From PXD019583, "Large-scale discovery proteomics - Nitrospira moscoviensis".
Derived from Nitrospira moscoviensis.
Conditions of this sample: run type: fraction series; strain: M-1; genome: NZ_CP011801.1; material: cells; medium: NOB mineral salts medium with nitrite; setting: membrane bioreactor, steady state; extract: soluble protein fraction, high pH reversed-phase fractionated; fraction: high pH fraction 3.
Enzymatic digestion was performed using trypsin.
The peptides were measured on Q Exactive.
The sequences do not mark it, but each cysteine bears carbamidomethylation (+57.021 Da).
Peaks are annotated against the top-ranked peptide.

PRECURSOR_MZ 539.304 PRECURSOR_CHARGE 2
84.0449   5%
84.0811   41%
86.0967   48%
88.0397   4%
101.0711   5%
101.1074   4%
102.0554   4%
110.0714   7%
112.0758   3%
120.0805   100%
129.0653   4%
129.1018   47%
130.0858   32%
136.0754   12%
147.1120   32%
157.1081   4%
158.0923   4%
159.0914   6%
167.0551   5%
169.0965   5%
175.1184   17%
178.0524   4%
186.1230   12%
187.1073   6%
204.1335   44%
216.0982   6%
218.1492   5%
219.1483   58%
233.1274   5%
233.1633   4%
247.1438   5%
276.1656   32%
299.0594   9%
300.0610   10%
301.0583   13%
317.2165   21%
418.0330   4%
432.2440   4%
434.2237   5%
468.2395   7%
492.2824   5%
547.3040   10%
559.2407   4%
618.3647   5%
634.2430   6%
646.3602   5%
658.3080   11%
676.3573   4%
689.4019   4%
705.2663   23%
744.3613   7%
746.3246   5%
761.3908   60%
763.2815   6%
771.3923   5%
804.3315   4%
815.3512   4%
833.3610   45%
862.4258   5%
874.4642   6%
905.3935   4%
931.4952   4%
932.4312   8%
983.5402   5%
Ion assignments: 147.1120 [y1 +K] | 204.1335 [y2 +G] | 317.2165 [y3 +L] | 432.2440 [y4 +D] | 646.3602 [b5] | 761.3908 [b6 +D] | 931.4952 [b8 +LG] | 129.1018 [y1-18] | 130.0858 [y1-17] | 186.1230 [y2-18] | 187.1073 [y2-17] | 744.3613 [b6-17] | 618.3647 [a5] | 84.0811 [imm K-17] | 86.0967 [imm L/I] | 88.0397 [imm D] | 101.1074 [imm K] | 136.0754 [imm Y]
Best hit: RNYLVDLGK (confidence 0.99)
Modified residues: none
Intensity explained: 44%
Backbone bonds with an ion: 4 of 8
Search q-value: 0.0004
Source protein: Transcription termination/antitermination protein NusA (nusA, A0A0K2GIS2)
Position in protein: 148-156